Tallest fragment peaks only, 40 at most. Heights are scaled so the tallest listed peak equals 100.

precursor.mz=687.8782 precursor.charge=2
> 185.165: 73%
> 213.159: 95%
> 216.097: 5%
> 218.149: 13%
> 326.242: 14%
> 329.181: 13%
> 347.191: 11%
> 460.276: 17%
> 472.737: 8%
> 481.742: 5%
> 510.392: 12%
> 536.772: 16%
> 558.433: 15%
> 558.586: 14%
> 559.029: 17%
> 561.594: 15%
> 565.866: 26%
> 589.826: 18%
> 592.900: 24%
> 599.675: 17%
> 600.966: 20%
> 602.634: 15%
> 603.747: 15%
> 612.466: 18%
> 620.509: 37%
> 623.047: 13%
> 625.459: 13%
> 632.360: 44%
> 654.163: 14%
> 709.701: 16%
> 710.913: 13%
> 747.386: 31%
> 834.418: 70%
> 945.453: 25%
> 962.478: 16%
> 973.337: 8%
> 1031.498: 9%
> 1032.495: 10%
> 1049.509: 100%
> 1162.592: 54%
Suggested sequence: VLLSQSGTEIEAK 99%
Chemical formula: C59H103N15O22
Calculated monoisotopic mass: 1373.7402 Da
Precursor error: +1.2 ppm
Explained intensity: 59%
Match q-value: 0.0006
Explained peaks: 185.17 -> a2; 213.16 -> b2; 216.10 -> int. SQ; 218.15 -> y2; 326.24 -> b3; 329.18 -> y3-18; 347.19 -> y3; 460.28 -> y4; 472.74 -> y9-18^2; 481.74 -> y9^2; 747.39 -> y7; 834.42 -> y8; 945.45 -> y9-17; 962.48 -> y9; 1031.50 -> y10-18; 1032.50 -> y10-18 isotope; 1049.51 -> y10; 1162.59 -> y11

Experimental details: The sample derives from Spironucleus salmonicida. The sample: extract: native anti-HA co-immunoprecipitation eluate. Enzyme: trypsin. Recorded on Orbitrap Fusion Lumos.